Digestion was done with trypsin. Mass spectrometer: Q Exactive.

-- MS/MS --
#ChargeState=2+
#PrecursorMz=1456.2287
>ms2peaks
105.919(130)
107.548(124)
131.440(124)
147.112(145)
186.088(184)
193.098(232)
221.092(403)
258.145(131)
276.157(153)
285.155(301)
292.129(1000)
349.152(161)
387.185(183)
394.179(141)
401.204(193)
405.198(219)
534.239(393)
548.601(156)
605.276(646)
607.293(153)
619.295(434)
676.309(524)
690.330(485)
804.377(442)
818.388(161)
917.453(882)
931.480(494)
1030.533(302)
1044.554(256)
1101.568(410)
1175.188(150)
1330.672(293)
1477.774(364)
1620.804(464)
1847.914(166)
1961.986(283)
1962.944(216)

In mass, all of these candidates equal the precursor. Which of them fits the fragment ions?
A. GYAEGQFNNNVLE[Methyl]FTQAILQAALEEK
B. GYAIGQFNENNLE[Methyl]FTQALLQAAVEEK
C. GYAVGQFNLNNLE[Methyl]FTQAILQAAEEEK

C, which is GYAVGQFNLNNLE[Methyl]FTQAILQAAEEEK. Count the b and y ions that match: 5 for A, 5 for B and 17 for C.

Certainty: fairly high
Fragment assignments: y1 at 147.112; GQ internal at 186.088; a2 at 193.098; b2 at 221.092; y2-18 at 258.145; y2 at 276.157; VGQ internal at 285.155; b3 at 292.129; y3-18 at 387.185; y3 at 405.198; y4 at 534.239; y5 at 605.276; y6 at 676.309; y7 at 804.377; y8 at 917.453; y9 at 1030.533; y10 at 1101.568; y12 at 1330.672; y13 at 1477.774; y14 at 1620.804; y16 at 1847.914; y17 at 1961.986